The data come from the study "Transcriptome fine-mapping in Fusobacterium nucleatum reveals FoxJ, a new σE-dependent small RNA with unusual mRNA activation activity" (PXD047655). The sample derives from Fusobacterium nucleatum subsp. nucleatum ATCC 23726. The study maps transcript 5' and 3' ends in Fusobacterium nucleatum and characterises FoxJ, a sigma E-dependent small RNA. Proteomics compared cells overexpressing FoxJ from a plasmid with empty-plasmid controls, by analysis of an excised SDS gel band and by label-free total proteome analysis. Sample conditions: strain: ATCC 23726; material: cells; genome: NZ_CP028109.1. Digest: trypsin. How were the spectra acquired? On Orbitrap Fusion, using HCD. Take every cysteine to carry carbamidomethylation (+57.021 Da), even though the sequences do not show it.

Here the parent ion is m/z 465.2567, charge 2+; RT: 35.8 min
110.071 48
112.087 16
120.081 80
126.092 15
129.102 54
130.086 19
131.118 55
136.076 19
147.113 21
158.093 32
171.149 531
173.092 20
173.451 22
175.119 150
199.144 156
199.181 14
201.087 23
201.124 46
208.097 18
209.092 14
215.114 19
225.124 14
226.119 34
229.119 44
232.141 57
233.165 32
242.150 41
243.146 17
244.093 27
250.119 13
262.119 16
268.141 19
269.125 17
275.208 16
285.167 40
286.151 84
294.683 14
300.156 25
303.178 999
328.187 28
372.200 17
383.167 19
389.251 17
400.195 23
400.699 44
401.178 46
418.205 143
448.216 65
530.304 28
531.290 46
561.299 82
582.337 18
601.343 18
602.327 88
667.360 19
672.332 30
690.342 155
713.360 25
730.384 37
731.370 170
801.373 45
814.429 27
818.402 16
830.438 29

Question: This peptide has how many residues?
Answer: 8 residues.

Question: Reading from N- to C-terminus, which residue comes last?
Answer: R, that is, arginine.

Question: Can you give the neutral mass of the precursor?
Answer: With 1.00728 as the proton mass, (m/z − 1.00728) × 2 = 928.499 Da.

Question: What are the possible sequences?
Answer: VVENIAER (prob. 98%)

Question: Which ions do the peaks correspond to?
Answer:
a2: 171.149
y6: 731.370
b2: 199.144
y1: 175.119
y5: 602.327
y2-H2O: 286.151
y1-NH3: 158.093
y7: 830.438
b3: 328.187
y6-H2O: 713.360
imm R-NH3: 112.087
Another precursor seems to contribute: LQEISEGR/2 at m/z 466.25, with y2 232.141, b2 242.150, y4 448.216, y5 561.299, y6 690.342, y7 818.402